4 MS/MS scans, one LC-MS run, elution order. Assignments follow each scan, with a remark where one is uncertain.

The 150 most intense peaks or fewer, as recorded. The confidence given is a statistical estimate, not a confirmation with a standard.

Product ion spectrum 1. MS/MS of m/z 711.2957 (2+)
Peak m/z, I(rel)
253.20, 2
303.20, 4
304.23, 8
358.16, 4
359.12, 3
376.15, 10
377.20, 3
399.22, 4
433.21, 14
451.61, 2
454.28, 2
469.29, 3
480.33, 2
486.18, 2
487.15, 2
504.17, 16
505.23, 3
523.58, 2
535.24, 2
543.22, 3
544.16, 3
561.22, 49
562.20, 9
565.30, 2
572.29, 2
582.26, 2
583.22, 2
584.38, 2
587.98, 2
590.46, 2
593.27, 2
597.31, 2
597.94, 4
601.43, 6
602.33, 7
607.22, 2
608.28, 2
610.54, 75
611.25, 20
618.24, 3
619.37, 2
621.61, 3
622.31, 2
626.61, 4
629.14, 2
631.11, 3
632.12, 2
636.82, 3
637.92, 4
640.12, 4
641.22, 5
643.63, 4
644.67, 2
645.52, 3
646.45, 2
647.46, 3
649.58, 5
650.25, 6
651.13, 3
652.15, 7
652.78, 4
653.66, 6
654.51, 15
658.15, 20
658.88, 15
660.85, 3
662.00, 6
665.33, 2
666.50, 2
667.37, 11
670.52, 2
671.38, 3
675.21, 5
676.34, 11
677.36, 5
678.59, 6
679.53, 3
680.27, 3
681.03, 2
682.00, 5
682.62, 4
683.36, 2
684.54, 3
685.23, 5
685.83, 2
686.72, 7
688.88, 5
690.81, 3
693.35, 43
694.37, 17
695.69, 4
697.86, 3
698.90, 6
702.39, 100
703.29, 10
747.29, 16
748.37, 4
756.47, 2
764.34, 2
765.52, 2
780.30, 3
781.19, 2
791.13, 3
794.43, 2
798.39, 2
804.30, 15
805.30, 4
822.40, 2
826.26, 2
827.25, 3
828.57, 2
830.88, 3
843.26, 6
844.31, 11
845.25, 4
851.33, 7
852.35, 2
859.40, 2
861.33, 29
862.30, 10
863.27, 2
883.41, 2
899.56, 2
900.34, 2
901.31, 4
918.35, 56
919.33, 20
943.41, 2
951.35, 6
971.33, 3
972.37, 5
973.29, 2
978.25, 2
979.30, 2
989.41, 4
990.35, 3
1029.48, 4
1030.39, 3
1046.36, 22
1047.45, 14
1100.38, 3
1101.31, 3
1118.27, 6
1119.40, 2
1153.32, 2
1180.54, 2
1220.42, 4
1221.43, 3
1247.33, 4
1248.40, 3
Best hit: NSC(+71.04)QGGGWGAEER - 0.90
Calculated monoisotopic mass: 1420.5790 Da
Matched intensity: 52%
Residues the ladder does not order: G9-A10, E11-R13
Fragment annotation: 358.16 -> b3-H2O, 376.15 -> b3, 377.20 -> b3 isotope, 433.21 -> y3, 504.17 -> b4 or y4, 561.22 -> y5, 562.20 -> y5 isotope, 610.54 -> y11 2+, 618.24 -> b6, 654.51 -> y12 2+, 658.15 -> b7-NH3, 675.21 -> b7, 702.39 -> p-H2O 2+, 747.29 -> y6, 748.37 -> y6 isotope, 804.30 -> y7, 805.30 -> y7 isotope, 844.31 -> b8-NH3 or y8-NH3, 861.33 -> y8 or b8, 918.35 -> y9, 919.33 -> y9 isotope, 971.33 -> b10-H2O, 972.37 -> b10-NH3, 973.29 -> b10-NH3 isotope, 989.41 -> b10, 990.35 -> b10 isotope, 1046.36 -> y10, 1047.45 -> y10 isotope, 1100.38 -> b11-H2O, 1220.42 -> y11, 1221.43 -> y11 isotope

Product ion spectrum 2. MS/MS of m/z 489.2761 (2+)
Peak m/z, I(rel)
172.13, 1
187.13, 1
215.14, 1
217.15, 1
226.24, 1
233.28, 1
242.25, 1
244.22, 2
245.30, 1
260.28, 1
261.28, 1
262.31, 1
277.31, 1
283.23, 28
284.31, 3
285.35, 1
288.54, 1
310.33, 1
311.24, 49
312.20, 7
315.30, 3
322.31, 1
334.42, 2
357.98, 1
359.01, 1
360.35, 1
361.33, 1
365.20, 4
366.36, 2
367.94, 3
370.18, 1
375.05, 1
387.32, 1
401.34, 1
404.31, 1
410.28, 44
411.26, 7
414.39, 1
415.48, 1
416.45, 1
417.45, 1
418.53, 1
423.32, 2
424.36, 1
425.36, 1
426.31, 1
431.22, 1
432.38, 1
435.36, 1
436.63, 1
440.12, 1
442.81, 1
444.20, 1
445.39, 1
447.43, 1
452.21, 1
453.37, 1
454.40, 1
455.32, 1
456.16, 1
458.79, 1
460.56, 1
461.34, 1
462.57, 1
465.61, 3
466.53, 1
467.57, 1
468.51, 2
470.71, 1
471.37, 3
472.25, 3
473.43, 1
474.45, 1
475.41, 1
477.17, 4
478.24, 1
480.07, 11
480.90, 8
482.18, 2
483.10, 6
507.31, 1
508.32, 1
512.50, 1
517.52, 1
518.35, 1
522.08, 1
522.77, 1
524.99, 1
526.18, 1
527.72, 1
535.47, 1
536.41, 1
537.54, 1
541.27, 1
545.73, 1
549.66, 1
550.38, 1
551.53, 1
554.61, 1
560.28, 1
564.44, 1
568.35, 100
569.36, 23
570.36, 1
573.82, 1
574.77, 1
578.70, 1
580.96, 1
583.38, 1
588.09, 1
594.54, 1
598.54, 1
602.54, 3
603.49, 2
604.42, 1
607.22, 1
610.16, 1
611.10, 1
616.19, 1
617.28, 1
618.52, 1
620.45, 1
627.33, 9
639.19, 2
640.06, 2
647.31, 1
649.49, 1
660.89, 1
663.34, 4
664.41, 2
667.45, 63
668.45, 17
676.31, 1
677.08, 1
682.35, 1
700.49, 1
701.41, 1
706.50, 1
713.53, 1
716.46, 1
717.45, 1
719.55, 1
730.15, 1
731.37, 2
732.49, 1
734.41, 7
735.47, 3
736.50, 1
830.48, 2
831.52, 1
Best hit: FYVPGVAPK - 0.99
Calculated monoisotopic mass: 976.5382 Da
Matched intensity: 70%
Cleavage: one end was not made by the enzyme
Residues the ladder does not order: G5-V6, P8-K9
Fragment annotation: 283.23 -> a2, 311.24 -> b2, 315.30 -> y3, 334.42 -> y7 2+, 410.28 -> b3, 411.26 -> b3 isotope, 471.37 -> y5, 480.07 -> p-H2O 2+, 568.35 -> y6, 569.36 -> y6 isotope, 663.34 -> b6, 664.41 -> b6 isotope, 667.45 -> y7, 668.45 -> y7 isotope, 734.41 -> b7, 735.47 -> b7 isotope, 830.48 -> y8

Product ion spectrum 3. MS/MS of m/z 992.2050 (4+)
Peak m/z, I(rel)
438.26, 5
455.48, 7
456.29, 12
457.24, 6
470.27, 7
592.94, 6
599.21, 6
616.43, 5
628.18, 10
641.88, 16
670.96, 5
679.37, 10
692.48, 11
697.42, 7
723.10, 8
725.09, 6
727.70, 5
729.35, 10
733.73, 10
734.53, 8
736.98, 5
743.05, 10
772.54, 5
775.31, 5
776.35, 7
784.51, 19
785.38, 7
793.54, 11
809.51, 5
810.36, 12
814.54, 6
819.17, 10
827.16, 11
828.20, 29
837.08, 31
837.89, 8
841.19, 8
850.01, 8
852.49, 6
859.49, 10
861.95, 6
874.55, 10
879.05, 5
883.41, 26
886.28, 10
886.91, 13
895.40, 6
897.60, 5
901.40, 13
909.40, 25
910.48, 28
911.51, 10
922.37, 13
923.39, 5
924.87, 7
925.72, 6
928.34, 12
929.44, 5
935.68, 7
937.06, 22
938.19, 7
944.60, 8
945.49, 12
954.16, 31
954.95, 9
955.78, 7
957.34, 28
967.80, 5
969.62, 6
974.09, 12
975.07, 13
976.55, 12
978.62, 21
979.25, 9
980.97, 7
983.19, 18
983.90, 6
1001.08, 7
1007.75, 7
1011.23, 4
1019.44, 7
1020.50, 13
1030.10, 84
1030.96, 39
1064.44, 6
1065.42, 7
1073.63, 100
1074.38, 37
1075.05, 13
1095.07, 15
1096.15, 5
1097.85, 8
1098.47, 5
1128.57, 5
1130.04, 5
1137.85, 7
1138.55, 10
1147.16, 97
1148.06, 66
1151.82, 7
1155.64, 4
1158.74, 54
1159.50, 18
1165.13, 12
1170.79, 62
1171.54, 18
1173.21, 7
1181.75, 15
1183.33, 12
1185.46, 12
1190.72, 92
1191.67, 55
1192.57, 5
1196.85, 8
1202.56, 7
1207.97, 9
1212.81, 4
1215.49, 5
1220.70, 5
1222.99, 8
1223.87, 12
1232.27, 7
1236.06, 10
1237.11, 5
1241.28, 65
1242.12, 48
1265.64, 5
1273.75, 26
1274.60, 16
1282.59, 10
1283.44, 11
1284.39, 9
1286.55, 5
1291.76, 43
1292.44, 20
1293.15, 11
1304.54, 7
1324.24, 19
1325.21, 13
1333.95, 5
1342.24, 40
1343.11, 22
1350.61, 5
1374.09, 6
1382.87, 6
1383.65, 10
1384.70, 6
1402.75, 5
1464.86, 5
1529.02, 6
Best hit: VDKIPEQDEEVTTTSFSGETVEADRYEPDYTSQAK picked at isotope +1 - 0.90
Calculated monoisotopic mass: 3963.8022 Da
Matched intensity: 39%
Residues the ladder does not order: V1-I4, P5-Q7, D8-V11, S15-F16, G18-E19, V21-E27, P28-D29, Y30-K35
Fragment annotation: 438.26 -> b4-H2O, 456.29 -> b4, 641.88 -> b11 2+, 679.37 -> y6-H2O or y11 2+, 692.48 -> b12 2+, 697.42 -> y6, 743.05 -> b13 2+, 793.54 -> b14 2+ or b7-NH3, 810.36 -> b7, 837.08 -> b15 2+ or y14 2+, 909.40 -> y8, 910.48 -> b16 2+, 937.06 -> y16 2+, 954.16 -> b17 2+, 1020.50 -> y9-H2O, 1030.10 -> y18 2+, 1073.63 -> y19 2+, 1097.85 -> b20 2+, 1147.16 -> y20 2+ or b21 2+, 1170.79 -> y31 3+, 1190.72 -> y21 2+, 1241.28 -> y22 2+, 1265.64 -> b11-NH3, 1282.59 -> b11, 1291.76 -> y23 2+, 1342.24 -> y24 2+, 1383.65 -> b12, 1384.70 -> b12 isotope

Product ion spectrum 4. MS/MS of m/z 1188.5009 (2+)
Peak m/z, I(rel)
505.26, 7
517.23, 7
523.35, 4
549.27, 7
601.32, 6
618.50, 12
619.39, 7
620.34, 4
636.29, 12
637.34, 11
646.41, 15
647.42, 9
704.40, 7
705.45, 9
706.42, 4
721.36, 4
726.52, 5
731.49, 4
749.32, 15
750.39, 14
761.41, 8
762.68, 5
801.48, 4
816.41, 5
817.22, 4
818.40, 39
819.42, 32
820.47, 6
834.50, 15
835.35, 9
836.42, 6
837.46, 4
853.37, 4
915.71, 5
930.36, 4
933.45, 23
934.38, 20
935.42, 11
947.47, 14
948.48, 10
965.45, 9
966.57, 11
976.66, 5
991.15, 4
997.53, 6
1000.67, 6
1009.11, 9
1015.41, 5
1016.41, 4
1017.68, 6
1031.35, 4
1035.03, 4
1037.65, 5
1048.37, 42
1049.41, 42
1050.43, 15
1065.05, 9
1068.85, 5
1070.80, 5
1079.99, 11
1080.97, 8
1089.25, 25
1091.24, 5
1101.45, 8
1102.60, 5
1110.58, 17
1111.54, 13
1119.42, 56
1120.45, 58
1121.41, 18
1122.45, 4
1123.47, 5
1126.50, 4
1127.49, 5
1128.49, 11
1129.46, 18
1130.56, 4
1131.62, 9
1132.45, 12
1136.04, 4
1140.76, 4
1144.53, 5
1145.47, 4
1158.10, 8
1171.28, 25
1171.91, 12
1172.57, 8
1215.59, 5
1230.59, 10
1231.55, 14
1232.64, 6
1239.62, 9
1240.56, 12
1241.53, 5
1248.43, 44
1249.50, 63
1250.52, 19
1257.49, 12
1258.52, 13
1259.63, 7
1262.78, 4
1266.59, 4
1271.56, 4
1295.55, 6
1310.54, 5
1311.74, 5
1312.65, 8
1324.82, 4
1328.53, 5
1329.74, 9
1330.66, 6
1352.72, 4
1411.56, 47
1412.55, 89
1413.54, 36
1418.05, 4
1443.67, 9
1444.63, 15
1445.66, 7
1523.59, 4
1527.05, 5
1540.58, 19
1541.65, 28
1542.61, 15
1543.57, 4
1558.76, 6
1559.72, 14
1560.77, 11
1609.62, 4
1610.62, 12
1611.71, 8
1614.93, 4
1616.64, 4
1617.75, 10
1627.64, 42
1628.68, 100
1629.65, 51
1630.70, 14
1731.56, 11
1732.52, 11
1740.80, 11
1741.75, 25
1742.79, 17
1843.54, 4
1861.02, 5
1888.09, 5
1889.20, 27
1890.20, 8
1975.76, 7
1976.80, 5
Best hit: no reliable match

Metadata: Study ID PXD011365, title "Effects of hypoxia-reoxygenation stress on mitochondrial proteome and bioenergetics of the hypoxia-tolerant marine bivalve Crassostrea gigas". The sample is from Magallana gigas. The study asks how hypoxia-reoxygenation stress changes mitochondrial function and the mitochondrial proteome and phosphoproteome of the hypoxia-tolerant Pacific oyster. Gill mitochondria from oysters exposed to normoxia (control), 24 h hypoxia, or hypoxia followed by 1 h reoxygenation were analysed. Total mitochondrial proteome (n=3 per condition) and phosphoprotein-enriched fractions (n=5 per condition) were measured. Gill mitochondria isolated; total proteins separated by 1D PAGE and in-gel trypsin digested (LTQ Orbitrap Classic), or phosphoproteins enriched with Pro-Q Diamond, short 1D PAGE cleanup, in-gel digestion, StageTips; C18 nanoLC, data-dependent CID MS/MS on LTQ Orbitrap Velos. Sample details: material: gill mitochondria; extract: phosphoprotein-enriched mitochondrial proteins. The enzyme used for digestion was trypsin. Fragmentation was done with CID. MS2 resolution: low (0.5 m/z tolerance).